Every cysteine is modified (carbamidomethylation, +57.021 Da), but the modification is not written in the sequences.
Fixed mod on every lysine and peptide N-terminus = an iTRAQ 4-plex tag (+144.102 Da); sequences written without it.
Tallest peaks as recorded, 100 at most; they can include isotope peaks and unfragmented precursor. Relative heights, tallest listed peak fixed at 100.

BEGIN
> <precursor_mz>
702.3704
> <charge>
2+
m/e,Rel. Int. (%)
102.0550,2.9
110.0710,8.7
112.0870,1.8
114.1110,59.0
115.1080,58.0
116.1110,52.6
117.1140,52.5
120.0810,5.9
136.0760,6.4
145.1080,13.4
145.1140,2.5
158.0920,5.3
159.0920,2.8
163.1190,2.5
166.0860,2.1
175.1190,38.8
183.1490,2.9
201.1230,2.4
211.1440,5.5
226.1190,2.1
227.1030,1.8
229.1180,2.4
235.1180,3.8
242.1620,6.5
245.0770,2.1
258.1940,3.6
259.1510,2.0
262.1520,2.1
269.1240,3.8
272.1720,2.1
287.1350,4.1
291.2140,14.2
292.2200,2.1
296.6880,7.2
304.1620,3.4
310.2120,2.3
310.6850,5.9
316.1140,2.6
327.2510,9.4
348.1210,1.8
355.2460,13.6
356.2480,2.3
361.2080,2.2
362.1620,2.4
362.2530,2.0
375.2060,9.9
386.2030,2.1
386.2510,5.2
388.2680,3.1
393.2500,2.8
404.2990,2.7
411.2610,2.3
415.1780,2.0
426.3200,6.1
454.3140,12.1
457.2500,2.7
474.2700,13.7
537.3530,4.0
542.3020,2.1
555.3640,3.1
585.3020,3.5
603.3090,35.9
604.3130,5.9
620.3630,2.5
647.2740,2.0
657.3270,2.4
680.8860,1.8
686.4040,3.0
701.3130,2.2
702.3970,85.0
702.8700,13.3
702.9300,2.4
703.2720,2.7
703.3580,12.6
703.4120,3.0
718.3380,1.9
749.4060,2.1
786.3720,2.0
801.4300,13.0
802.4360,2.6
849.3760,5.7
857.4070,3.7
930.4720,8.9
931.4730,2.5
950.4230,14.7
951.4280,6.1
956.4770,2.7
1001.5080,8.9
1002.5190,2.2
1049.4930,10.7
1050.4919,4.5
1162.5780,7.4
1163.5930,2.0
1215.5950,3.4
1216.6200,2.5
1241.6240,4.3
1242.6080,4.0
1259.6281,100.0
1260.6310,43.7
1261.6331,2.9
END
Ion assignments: imm(E) 102.0550 | imm(R-NH3) 112.0870 | reporter ion 114.1110 | reporter ion 115.1080 | reporter ion 116.1110 | reporter ion 117.1140 | tag ion 145.1080 | y1-NH3 158.0920 | y1 175.1190 | internal VT 201.1230 | internal VE 229.1180 | b1 242.1620 | internal DE 245.0770 | y2-NH3 287.1350 | y2 304.1620 | internal DEA 316.1140 | a2 327.2510 | internal TMD 348.1210 | b2 355.2460 | b2 isotope 356.2480 | y3-NH3 386.2030 | a3 426.3200 | b3 454.3140 | y4 474.2700 | b4-H2O 537.3530 | b4 555.3640 | y5-H2O 585.3020 | y5 603.3090 | y5 isotope 604.3130 | b5 686.4040 | y6 718.3380 | b6 801.4300 | b6 isotope 802.4360 | y7 849.3760 | b7 930.4720 | b7 isotope 931.4730 | y8 950.4230 | y8 isotope 951.4280 | b8 1001.5080 | b8 isotope 1002.5190 | y9 1049.4930 | y9 isotope 1050.4919 | y10 1162.5780
Putative peptide: PLVTMDEAVER, secure, 99%
Matched intensity: 54%
Cleavages seen: 10 of 10
Species: Mus musculus
Residues whose order the peaks leave open: none

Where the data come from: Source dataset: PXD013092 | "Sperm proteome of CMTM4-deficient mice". The analysed material came from Mus musculus. Peptides were produced with trypsin as the protease. Measurements were performed with Q Exactive as the instrument.